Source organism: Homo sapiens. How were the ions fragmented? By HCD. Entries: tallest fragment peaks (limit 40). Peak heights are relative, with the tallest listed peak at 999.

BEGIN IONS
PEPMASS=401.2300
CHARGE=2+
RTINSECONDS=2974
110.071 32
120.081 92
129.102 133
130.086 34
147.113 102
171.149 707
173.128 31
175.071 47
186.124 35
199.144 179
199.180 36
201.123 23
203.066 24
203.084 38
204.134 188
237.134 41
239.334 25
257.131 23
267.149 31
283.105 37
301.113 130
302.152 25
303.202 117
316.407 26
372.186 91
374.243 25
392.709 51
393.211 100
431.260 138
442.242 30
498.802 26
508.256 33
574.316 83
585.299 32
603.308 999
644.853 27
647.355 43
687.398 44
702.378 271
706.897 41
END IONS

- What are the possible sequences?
  VVGN[+0.9840]GAVGK
Confidence: probable, 90%
Runners-up: none close

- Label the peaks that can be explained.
  y1+ (147.113), y2+ (204.134), y3+ (303.202), y4+ (374.243), y5+ (431.260), y7+ (603.308), y8+ (702.378), b2+ (199.144), y1-H2O+ (129.102), y1-NH3+ (130.086), y2-H2O+ (186.124), a2+ (171.149), prec-NH3++ (392.709), GN[+0.9840]GA internal (301.113)

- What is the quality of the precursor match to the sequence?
  The theoretical m/z is 401.2269, which gives an error of +7.8 ppm.

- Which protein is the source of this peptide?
  Ras-related protein Rab-23 (RAB23, Q9ULC3), residues 14 to 22.

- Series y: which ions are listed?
  y1, y2, y3, y4, y5, y7 and y8.

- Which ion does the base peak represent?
  Assignment for m/z 603.308: y7+, i.e. the last 7 residues (GNGAVGK), charge 1+.